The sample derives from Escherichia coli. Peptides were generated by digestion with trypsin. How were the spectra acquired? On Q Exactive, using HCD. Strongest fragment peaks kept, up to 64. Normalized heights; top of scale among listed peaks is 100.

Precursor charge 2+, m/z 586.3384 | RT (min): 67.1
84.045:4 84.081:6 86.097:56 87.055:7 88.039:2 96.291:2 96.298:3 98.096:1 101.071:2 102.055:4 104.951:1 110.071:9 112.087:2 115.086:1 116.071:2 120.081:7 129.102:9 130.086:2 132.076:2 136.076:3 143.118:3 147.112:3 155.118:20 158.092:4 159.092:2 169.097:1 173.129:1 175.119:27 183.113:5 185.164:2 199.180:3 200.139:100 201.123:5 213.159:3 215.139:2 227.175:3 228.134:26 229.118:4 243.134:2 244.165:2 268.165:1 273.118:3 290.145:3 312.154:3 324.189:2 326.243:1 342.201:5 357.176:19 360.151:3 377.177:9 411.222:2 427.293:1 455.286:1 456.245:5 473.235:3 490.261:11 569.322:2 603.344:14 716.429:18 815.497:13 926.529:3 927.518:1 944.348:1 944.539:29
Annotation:
m/z 200.14: a(2)
m/z 86.10: immonium L/I
m/z 944.54: y(8)
m/z 175.12: y(1)
m/z 228.13: b(2)
m/z 357.18: b(3)
m/z 716.43: y(6)
m/z 603.34: y(5)
m/z 815.50: y(7)
m/z 490.26: y(4)
m/z 377.18: y(3)
m/z 87.06: a(1)
m/z 456.25: b(4)
m/z 183.11: internal LS-H2O
m/z 201.12: internal LS
m/z 342.20: internal IEV
m/z 229.12: internal EV
m/z 102.06: immonium E
m/z 158.09: y(1)-NH3
m/z 84.05: immonium E-H2O
m/z 227.18: internal LL
m/z 473.24: y(4)-NH3
m/z 360.15: y(3)-NH3
m/z 199.18: internal LL-CO
m/z 213.16: internal VL
m/z 926.53: y(8)-H2O
m/z 273.12: y(2)-NH3
m/z 290.15: y(2)
m/z 215.14: internal IE-CO
m/z 185.16: internal VL-CO
m/z 243.13: internal IE
m/z 569.32: b(5)
m/z 112.09: immonium R-NH3
m/z 88.04: immonium D
m/z 324.19: internal IEV-H2O
m/z 326.24: internal VLL
m/z 927.52: y(8)-NH3
m/z 455.29: internal IEVL
m/z 427.29: internal LLLS
m/z 173.13: internal LS-CO
Suggested sequence: (cam)-GIEVLLLSDR
Confidence: 70%
Runners-up: something else (30%)
Observed mass: 1170.662 Da